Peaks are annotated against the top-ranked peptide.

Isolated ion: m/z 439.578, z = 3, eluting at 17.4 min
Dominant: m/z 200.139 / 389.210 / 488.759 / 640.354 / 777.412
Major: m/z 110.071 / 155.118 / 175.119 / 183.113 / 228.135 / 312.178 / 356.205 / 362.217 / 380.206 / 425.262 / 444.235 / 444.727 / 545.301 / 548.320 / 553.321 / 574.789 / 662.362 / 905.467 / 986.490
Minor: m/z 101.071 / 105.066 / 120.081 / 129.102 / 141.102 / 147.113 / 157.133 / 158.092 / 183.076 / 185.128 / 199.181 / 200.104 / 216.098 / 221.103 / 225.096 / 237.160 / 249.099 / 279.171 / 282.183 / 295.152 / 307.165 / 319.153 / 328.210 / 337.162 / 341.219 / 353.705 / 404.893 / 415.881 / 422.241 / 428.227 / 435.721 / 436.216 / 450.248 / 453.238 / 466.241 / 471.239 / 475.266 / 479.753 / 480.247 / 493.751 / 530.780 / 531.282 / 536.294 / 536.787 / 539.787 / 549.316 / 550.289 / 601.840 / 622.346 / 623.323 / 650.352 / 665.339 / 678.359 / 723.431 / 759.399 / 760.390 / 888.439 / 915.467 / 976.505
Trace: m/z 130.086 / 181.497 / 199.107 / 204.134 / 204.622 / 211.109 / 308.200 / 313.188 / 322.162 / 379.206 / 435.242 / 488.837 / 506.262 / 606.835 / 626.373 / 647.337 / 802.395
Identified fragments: y1 = 175.119, y2 = 312.178, y3 = 425.262, y4 = 553.321, y5 = 640.354, y6 = 777.412, y6²⁺ = 389.210, y7 = 905.467, y7²⁺ = 453.238, y8 = 976.505, y8²⁺ = 488.759, y9²⁺ = 545.301, y10²⁺ = 601.840, b2 = 228.135, b3 = 341.219, y1-NH3 = 158.092, y2-NH3 = 295.152, y3-NH3²⁺ = 204.622, y4-NH3 = 536.294, y5-H2O = 622.346, y5-NH3 = 623.323, y6-H2O = 759.399, y6-NH3 = 760.390, y6-H2O²⁺ = 380.206, y7-NH3 = 888.439, y7-H2O²⁺ = 444.235, y7-NH3²⁺ = 444.727, y8-H2O²⁺ = 479.753, y8-NH3²⁺ = 480.247, y9-NH3²⁺ = 536.787, b2-NH3 = 211.109, a2 = 200.139, internal LA-CO = 157.133, internal LA = 185.128, internal AQ = 200.104, internal SQ = 216.098, internal HS = 225.096, internal LAQ = 313.188, internal AQH = 337.162, internal LAQH = 450.248, internal HSQI = 466.241, imm Q = 101.071, imm H = 110.071
First choice: NLLAQHSQIHR
Confidence: 0.99
Share of listed intensity explained: 66% | Bond coverage: 10 of 10 | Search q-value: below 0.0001 | Protein's organism: Toxoplasma gondii | Residues whose order the peaks leave open: none

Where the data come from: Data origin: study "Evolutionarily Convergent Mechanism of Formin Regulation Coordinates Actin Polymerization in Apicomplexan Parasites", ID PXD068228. organism=Toxoplasma gondii ME49. Conditions of this sample: strain: ME49; extract: in-gel tryptic digest. Digestion enzyme: trypsin. For these measurements the instrument was Orbitrap Eclipse.